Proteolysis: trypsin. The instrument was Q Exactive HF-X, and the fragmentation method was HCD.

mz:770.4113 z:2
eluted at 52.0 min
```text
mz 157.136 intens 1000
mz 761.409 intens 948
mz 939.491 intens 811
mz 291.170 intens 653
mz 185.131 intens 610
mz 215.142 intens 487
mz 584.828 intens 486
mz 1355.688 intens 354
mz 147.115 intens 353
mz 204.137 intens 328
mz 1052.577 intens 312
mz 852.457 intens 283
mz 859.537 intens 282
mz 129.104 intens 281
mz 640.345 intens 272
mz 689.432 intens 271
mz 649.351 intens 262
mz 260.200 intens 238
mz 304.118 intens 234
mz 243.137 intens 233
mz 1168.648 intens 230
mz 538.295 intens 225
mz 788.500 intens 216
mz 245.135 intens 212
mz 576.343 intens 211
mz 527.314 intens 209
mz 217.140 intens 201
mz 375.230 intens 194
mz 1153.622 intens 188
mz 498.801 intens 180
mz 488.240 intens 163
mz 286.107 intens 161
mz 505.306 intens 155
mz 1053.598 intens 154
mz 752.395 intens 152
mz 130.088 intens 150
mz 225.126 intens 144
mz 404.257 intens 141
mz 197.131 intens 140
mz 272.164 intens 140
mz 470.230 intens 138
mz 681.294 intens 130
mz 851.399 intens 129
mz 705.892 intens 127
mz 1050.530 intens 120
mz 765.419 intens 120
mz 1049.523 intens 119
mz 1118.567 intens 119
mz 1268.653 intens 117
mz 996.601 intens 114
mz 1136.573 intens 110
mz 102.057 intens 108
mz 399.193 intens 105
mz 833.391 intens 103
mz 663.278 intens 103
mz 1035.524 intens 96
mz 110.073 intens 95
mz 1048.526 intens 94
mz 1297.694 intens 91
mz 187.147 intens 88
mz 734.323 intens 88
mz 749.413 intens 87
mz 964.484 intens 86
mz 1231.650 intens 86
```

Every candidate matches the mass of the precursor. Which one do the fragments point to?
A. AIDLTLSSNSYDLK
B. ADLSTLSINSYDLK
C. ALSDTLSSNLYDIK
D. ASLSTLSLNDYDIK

Pick C, ALSDTLSSNLYDIK. Per candidate, the matched b and y ions number 6 for A, 9 for B, 14 for C and 6 for D.

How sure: very strong, 99%
Ions assigned:
mz,ion
147.115,y1
260.200,y2
375.230,y3
538.295,y4
765.419,y6
852.457,y7
939.491,y8
1052.577,y9
1153.622,y10
1268.653,y11
1355.688,y12
185.131,b2
272.164,b3
488.240,b5
129.104,y1-H2O
130.088,y1-NH3
470.230,b5-H2O
157.136,a2
761.409,prec-H2O++
286.107,internal-SDT-H2O
304.118,internal-SDT